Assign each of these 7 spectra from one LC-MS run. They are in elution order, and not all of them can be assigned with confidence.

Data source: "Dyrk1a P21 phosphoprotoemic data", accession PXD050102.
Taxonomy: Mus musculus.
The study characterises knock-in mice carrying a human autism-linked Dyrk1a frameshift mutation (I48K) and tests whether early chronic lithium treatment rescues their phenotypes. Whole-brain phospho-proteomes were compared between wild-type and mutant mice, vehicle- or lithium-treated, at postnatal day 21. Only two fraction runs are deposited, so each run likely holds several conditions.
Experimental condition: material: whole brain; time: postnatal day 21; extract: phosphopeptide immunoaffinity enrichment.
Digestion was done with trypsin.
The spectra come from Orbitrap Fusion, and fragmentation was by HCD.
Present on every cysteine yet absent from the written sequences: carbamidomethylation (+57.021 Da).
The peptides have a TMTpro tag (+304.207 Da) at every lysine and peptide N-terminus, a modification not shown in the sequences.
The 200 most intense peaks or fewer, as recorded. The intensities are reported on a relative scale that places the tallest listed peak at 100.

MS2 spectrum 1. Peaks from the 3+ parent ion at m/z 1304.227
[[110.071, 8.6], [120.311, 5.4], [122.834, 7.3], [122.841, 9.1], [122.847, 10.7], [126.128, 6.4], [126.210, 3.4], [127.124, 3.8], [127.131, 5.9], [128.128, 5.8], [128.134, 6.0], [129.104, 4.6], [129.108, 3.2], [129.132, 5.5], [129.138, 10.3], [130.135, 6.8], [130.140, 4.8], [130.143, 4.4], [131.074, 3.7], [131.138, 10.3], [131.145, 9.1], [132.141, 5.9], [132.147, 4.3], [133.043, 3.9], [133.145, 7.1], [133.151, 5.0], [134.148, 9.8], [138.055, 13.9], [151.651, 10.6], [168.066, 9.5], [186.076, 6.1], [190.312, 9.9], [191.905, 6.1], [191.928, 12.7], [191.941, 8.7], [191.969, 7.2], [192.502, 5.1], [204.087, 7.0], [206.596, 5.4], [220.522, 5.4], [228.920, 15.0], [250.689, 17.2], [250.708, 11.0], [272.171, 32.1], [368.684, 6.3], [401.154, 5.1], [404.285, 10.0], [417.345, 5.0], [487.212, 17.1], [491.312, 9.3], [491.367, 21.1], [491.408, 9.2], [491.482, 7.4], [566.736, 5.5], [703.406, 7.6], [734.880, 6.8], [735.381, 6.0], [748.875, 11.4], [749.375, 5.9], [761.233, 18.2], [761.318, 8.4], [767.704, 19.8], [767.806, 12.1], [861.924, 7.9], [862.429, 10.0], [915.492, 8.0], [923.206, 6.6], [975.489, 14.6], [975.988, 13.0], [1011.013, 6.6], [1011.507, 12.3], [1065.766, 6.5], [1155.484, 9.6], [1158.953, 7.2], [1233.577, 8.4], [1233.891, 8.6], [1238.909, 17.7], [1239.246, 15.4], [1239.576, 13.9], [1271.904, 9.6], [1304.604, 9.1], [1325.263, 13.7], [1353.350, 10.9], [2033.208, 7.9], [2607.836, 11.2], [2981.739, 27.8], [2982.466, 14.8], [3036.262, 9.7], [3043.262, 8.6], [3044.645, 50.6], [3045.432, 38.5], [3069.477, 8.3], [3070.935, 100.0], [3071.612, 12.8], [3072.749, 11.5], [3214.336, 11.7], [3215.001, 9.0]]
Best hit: VGQNPDTASQGHPEVQAPSQTGS[Phospho]PEAENGCGS[Phospho]PR (0.70); else VGQNPDTASQGHPEVQAPS[Phospho]QTGSPEAENGCGS[Phospho]PR (0.10); else VGQNPDTASQGHPEVQAPSQT[Phospho]GSPEAENGCGS[Phospho]PR (0.05)
The site of the modification is ambiguous.
Neutral mass: 3909.659 Da
Matched peaks (top candidate): 110.07 [imm(H)], 126.13 [reporter], 127.12 [reporter], 127.13 [reporter], 128.13 [reporter], 128.13 [reporter], 129.13 [reporter], 129.14 [reporter], 130.14 [reporter], 130.14 [reporter], 130.14 [reporter], 131.14 [reporter], 131.15 [reporter], 132.14 [reporter], 132.15 [reporter], 133.04 [imm(C(cam))], 133.15 [reporter], 133.15 [reporter], 134.15 [reporter], 272.17 [y2], 404.29 [b1], 703.41 [b4], 748.88 [b12++], 749.38 [b12++ iso1], 861.92 [b14++], 862.43 [b14++ iso1], 915.49 [b6], 975.49 [b16++], 975.99 [b16++ iso1], 1011.01 [b17++], 1011.51 [b17++ iso1], 1155.48 [y11-H3PO4]

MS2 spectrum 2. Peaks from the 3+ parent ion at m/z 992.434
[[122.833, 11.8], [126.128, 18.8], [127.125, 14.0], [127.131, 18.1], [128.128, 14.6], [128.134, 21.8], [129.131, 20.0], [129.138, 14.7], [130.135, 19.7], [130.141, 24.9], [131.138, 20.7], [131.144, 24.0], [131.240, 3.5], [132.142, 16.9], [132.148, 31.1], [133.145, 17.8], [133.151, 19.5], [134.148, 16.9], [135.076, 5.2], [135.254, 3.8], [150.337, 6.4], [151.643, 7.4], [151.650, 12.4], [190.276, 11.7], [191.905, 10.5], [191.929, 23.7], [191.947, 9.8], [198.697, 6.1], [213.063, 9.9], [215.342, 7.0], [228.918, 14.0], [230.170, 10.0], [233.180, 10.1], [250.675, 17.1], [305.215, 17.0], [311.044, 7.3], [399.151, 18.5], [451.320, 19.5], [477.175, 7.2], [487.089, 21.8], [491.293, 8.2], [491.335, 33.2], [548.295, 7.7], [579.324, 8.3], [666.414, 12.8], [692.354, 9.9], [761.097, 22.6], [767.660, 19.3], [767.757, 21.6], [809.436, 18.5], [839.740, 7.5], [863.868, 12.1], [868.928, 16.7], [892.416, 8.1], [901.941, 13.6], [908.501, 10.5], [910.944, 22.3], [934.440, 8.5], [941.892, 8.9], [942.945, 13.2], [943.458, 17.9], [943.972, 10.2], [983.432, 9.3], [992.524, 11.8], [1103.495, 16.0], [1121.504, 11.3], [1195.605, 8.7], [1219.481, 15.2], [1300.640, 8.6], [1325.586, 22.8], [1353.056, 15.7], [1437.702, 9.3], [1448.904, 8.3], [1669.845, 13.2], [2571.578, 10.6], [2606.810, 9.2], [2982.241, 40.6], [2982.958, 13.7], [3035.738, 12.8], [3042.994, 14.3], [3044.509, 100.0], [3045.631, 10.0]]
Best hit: QDGSS[Phospho]SASDPDADYSAEVNDEK (0.40); else QDGSSS[Phospho]ASDPDADYSAEVNDEK (0.35); else QDGSSSAS[Phospho]DPDADYSAEVNDEK (0.10)
The site of the modification is ambiguous.
Neutral mass: 2974.280 Da
Matched peaks (top candidate): 126.13 [reporter], 127.13 [reporter], 127.13 [reporter], 128.13 [reporter], 128.13 [reporter], 129.13 [reporter], 129.14 [reporter], 130.14 [reporter], 130.14 [reporter], 131.14 [reporter], 131.14 [reporter], 132.14 [reporter], 132.15 [reporter], 133.15 [reporter], 133.15 [reporter], 134.15 [reporter], 305.22 [whole tag], 451.32 [y1], 548.30 [b2], 692.35 [b4], 809.44 [y4], 908.50 [y5], 1121.50 [b9-H3PO4], 1195.61 [y8], 1219.48 [b9]

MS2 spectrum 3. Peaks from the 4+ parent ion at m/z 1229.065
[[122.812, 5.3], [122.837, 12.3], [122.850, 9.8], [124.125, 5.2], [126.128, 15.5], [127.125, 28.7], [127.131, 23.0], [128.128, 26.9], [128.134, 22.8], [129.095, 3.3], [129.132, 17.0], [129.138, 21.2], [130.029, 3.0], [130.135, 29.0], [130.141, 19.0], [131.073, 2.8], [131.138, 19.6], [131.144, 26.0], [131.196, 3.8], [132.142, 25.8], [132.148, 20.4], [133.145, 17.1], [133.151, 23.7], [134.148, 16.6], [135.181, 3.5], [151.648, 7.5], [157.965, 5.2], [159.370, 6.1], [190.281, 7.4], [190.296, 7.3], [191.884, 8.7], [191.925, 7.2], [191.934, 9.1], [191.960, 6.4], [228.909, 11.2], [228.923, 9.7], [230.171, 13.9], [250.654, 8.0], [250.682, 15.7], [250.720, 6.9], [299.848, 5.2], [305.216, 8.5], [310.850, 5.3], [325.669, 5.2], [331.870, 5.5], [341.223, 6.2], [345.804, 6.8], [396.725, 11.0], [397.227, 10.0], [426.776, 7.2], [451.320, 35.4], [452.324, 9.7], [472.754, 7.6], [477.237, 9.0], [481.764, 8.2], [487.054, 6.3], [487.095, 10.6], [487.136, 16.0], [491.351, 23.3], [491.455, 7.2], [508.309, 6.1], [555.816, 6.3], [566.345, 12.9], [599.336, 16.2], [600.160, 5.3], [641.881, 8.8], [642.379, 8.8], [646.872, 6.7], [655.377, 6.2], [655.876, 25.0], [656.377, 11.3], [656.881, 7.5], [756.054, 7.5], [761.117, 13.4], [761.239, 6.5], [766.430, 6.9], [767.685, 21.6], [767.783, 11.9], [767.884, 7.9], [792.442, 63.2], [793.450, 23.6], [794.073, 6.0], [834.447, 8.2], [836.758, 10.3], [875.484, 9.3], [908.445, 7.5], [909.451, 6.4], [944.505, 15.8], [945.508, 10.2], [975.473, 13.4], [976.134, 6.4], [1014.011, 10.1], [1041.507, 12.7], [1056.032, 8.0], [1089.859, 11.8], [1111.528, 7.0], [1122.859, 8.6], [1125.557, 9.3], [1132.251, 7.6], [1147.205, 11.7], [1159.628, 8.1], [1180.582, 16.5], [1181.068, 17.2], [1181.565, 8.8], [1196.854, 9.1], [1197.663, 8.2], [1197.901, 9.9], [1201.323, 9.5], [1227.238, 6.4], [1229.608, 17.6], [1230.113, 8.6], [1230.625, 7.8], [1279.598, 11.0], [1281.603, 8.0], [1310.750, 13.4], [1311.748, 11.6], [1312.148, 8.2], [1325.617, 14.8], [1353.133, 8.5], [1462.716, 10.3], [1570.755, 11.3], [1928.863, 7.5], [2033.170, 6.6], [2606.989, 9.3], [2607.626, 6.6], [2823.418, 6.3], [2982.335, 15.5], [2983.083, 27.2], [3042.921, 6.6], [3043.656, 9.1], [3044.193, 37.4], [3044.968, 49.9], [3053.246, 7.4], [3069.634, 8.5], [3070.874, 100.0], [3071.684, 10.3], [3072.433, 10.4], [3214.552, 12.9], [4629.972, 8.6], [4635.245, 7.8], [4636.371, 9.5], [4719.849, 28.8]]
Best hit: KDEESIPMETEETHLEDTAESQQNGEEGTST[Phospho]PEDK (0.65); else KDEESIPMETEETHLEDTAES[Phospho]QQNGEEGTSTPEDK (0.05); else KDEESIPMETEETHLEDTAESQQNGEEGTS[Phospho]TPEDK (0.05); else KDEESIPMETEET[Phospho]HLEDTAESQQNGEEGTSTPEDK (0.05)
The site of the modification is ambiguous.
Neutral mass: 4912.231 Da
Matched peaks (top candidate): 126.13 [reporter], 127.13 [reporter], 127.13 [reporter], 128.13 [reporter], 128.13 [reporter], 129.13 [reporter], 129.14 [reporter], 130.14 [reporter], 130.14 [reporter], 131.14 [reporter], 131.14 [reporter], 132.14 [reporter], 132.15 [reporter], 133.15 [reporter], 133.15 [reporter], 134.15 [reporter], 305.22 [whole tag], 396.73 [y4++], 397.23 [y4++ iso1], 426.78 [b2++], 451.32 [y1], 452.32 [y1 iso1], 481.76 [y6-H3PO4++], 555.82 [b4++], 566.35 [y2], 599.34 [b5++], 646.87 [b6-H2O++], 655.88 [b6++], 656.38 [b6++ iso1], 656.88 [b6++ iso2], 792.44 [y4], 793.45 [y4 iso1], 834.45 [b9++], 875.48 [y5-H3PO4], 908.45 [b18+++], 1014.01 [b12++], 1197.66 [b5], 1310.75 [b6], 1311.75 [b6 iso1]

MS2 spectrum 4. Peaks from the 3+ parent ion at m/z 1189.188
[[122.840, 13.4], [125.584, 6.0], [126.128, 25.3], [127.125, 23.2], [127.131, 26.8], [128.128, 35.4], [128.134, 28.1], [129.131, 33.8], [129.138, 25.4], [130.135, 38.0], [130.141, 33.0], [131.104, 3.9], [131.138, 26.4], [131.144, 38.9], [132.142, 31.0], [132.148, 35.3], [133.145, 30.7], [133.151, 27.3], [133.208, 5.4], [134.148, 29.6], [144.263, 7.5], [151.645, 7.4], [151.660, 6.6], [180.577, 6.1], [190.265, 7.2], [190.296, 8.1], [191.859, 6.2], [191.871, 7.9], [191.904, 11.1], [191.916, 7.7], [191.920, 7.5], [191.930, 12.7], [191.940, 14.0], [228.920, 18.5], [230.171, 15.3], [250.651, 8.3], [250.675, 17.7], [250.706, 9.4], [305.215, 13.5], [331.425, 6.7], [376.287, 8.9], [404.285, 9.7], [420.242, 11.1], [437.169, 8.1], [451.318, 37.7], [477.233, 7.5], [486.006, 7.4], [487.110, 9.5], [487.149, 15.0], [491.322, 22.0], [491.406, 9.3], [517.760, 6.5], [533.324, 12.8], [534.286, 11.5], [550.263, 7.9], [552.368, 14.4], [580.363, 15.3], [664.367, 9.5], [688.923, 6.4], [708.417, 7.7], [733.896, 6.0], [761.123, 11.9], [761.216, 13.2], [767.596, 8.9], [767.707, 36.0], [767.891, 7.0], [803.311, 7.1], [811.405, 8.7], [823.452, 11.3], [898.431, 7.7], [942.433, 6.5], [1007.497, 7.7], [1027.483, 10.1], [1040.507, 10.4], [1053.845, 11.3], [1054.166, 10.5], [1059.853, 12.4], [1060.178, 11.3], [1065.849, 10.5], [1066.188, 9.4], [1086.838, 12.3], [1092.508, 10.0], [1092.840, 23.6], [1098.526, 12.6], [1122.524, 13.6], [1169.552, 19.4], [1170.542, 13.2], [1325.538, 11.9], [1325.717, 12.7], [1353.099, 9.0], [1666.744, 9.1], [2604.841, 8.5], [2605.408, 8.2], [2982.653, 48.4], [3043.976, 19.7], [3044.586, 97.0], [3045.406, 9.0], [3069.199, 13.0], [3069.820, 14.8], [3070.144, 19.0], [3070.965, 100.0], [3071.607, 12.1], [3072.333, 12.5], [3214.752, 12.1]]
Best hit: VEMM[Oxidation]SEAALNGNGEDLNSYDS[Phospho]DDQEK (0.95)
PTMs: oxidation on M4 and phosphorylation on S21; Elemental formula: C130[13C]14H228N33[15N]4O61PS2; Neutral mass: 3564.542 Da; Order not fixed by the main ion series: L9-D22
Matched peaks: 126.13 [reporter], 127.13 [reporter], 127.13 [reporter], 128.13 [reporter], 128.13 [reporter], 129.13 [reporter], 129.14 [reporter], 130.14 [reporter], 130.14 [reporter], 131.14 [reporter], 131.14 [reporter], 132.14 [reporter], 132.15 [reporter], 133.15 [reporter], 133.15 [reporter], 134.15 [reporter], 305.22 [whole tag], 376.29 [a1], 404.29 [b1], 451.32 [y1], 533.32 [b2], 580.36 [y2], 664.37 [b3], 708.42 [y3], 811.41 [b4], 823.45 [y4], 898.43 [b5], 1007.50 [y6-H3PO4], 1027.48 [b6], 1098.53 [b7], 1122.52 [y7-H3PO4], 1169.55 [b8], 1325.54 [y21-H2O++]

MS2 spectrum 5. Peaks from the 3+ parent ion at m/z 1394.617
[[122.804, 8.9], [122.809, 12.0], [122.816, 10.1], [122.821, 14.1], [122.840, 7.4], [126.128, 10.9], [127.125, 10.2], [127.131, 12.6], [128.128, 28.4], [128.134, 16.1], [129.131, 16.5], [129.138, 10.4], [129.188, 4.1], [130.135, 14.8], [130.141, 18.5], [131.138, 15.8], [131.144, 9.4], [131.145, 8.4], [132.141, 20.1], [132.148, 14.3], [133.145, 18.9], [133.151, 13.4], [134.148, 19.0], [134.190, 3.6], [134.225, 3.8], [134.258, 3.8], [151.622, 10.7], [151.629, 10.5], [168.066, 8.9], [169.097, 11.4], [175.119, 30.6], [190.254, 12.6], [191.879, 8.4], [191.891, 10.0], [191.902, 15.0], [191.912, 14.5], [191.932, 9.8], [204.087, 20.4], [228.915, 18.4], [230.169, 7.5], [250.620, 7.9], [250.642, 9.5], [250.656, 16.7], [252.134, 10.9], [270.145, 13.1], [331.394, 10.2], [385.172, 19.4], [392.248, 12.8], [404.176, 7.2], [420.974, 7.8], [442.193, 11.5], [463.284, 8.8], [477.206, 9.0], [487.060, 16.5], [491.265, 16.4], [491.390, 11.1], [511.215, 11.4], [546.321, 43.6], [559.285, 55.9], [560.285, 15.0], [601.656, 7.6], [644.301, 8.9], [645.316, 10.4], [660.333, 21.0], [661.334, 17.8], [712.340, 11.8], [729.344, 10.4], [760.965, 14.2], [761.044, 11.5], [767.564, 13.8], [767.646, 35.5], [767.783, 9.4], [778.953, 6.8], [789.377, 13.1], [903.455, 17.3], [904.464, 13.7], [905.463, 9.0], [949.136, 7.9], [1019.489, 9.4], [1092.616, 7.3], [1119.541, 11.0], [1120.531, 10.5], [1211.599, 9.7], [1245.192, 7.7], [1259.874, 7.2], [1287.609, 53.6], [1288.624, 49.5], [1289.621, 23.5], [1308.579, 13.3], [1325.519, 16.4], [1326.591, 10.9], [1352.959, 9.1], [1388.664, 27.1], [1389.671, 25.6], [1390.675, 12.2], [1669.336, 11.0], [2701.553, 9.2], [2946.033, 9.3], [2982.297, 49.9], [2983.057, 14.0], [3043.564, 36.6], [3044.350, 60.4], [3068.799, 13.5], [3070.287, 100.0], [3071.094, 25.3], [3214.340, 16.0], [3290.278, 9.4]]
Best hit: SAT[Phospho]PATDGSAT[Phospho]PATDGSVTPATDGSITPATDGSVTPATDR (0.45); else SAT[Phospho]PATDGS[Phospho]ATPATDGSVTPATDGSITPATDGSVTPATDR (0.15); else SAT[Phospho]PAT[Phospho]DGSATPATDGSVTPATDGSITPATDGSVTPATDR (0.15); else SAT[Phospho]PATDGSATPATDGSVT[Phospho]PATDGSITPATDGSVTPATDR (0.05)
The site of the modification is ambiguous.
Neutral mass: 4180.829 Da
Matched peaks (top candidate): 126.13 [reporter], 127.13 [reporter], 127.13 [reporter], 128.13 [reporter], 128.13 [reporter], 129.13 [reporter], 129.14 [reporter], 130.14 [reporter], 130.14 [reporter], 131.14 [reporter], 131.14 [reporter], 131.15 [reporter], 132.14 [reporter], 132.15 [reporter], 133.15 [reporter], 133.15 [reporter], 134.15 [reporter], 175.12 [y1], 252.13 [int(PAT-H2O)], 270.15 [int(PAT)], 385.17 [int(PATD)], 392.25 [b1], 442.19 [int(PATDG)], 463.28 [b2], 546.32 [b3-H3PO4], 559.29 [y5], 560.29 [y5 iso1], 644.30 [b3], 660.33 [y6], 661.33 [y6 iso1], 903.46 [y9], 904.46 [y9 iso1], 905.46 [y9 iso2], 1119.54 [y11], 1287.61 [y13], 1288.62 [y13 iso1], 1289.62 [y13 iso2], 1326.59 [b11-H3PO4], 1388.66 [y14], 1389.67 [y14 iso1], 1390.68 [y14 iso2]

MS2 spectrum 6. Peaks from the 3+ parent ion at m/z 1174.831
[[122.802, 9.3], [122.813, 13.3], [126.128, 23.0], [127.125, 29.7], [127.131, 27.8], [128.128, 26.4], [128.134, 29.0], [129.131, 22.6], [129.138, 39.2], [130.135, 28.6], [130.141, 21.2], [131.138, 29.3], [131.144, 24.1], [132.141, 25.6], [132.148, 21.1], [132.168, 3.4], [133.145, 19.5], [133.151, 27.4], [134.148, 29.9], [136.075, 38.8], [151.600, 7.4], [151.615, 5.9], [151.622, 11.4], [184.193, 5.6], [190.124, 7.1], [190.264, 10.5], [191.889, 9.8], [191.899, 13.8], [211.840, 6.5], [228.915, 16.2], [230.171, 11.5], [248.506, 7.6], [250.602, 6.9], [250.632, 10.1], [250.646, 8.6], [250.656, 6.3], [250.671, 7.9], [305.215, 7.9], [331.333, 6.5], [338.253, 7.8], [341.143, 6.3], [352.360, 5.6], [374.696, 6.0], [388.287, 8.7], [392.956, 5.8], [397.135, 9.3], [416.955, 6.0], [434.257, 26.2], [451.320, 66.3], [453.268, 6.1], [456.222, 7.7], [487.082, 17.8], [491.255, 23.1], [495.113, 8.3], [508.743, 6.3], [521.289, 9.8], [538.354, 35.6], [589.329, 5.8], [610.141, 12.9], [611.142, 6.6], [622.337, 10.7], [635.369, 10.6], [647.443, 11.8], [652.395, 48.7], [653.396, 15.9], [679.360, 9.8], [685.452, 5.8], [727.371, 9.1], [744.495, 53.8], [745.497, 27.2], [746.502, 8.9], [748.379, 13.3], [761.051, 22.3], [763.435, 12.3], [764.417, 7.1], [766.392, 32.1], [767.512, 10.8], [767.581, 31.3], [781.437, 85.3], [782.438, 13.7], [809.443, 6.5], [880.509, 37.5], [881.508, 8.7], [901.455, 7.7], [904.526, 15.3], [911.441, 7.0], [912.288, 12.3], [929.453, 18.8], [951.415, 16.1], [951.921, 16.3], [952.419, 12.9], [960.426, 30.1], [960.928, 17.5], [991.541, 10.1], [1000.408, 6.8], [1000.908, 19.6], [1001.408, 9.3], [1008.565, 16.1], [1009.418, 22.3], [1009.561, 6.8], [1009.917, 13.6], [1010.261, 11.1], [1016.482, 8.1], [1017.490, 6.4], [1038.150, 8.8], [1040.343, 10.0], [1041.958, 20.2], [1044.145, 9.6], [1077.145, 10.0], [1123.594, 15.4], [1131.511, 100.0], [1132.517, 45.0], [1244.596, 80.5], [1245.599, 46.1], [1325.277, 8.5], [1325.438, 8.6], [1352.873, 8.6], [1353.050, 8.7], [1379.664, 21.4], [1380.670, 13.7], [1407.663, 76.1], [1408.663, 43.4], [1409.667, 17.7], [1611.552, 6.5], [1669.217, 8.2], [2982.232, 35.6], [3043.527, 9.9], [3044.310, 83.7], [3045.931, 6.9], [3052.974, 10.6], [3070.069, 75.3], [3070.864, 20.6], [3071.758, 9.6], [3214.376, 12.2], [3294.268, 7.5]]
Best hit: ESTGSYSDLYPDS[Phospho]DDS[Phospho]SEDQVENSK (0.35); else ESTGSYSDLYPDSDDS[Phospho]S[Phospho]EDQVENSK (0.35); else ESTGSYSDLYPDS[Phospho]DDSS[Phospho]EDQVENSK (0.25)
The site of the modification is ambiguous.
Neutral mass: 3521.471 Da
Matched peaks (top candidate): 126.13 [reporter], 127.13 [reporter], 127.13 [reporter], 128.13 [reporter], 128.13 [reporter], 129.13 [reporter], 129.14 [reporter], 130.14 [reporter], 130.14 [reporter], 131.14 [reporter], 131.14 [reporter], 132.14 [reporter], 132.15 [reporter], 133.15 [reporter], 133.15 [reporter], 134.15 [reporter], 136.08 [imm(Y)], 305.22 [whole tag], 434.26 [b1], 451.32 [y1], 495.11 [int(PDS[Phospho]D)], 521.29 [b2], 538.35 [y2], 610.14 [int(PDS[Phospho]DD)], 611.14 [int(PDS[Phospho]DD) iso1], 622.34 [b3], 635.37 [y3-NH3], 652.40 [y3], 653.40 [y3 iso1], 679.36 [b4], 748.38 [b5-H2O], 763.44 [y4-H2O], 764.42 [y4-NH3], 766.39 [b5], 781.44 [y4], 782.44 [y4 iso1], 880.51 [y5], 881.51 [y5 iso1], 901.46 [a6], 911.44 [b6-H2O], 929.45 [b6], 991.54 [y6-NH3], 1008.57 [y6], 1009.42 [y15-H3PO4++], 1009.56 [y6 iso1], 1009.92 [y15-H3PO4++ iso1], 1016.48 [b7], 1017.49 [b7 iso1], 1123.59 [y7], 1131.51 [b8], 1132.52 [b8 iso1], 1244.60 [b9], 1245.60 [b9 iso1], 1379.66 [a10], 1380.67 [a10 iso1], 1407.66 [b10], 1408.66 [b10 iso1], 1409.67 [b10 iso2]

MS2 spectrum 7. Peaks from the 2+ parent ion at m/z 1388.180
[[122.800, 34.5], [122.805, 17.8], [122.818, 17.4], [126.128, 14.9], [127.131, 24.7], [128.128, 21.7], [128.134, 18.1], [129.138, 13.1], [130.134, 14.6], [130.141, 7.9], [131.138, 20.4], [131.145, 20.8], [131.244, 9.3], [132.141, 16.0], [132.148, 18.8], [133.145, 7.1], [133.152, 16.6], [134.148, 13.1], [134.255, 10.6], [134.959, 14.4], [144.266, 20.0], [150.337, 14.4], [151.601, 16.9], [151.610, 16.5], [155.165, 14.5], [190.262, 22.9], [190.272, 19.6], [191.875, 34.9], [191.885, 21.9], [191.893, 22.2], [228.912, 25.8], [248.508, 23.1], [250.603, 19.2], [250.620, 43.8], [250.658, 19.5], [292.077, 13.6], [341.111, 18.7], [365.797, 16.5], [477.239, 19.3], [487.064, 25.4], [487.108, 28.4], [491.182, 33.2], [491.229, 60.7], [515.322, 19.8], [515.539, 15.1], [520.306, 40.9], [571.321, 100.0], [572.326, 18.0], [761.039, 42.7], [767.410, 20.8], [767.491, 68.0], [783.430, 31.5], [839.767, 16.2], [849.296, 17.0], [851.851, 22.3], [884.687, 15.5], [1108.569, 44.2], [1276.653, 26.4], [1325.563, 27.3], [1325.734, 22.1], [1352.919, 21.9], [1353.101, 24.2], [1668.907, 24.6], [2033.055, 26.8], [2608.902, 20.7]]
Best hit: SQPPS[Phospho]PGLIAS[Phospho]PAPPDLDPEAVR (0.60)
Neutral mass: 2774.345 Da
Matched peaks: 126.13 [reporter], 127.13 [reporter], 128.13 [reporter], 128.13 [reporter], 129.14 [reporter], 130.13 [reporter], 130.14 [reporter], 131.14 [reporter], 131.15 [reporter], 132.14 [reporter], 132.15 [reporter], 133.15 [reporter], 133.15 [reporter], 134.15 [reporter], 520.31 [b2], 571.32 [y5], 572.33 [y5 iso1], 783.43 [b5-H3PO4], 1108.57 [y10], 1276.65 [y12]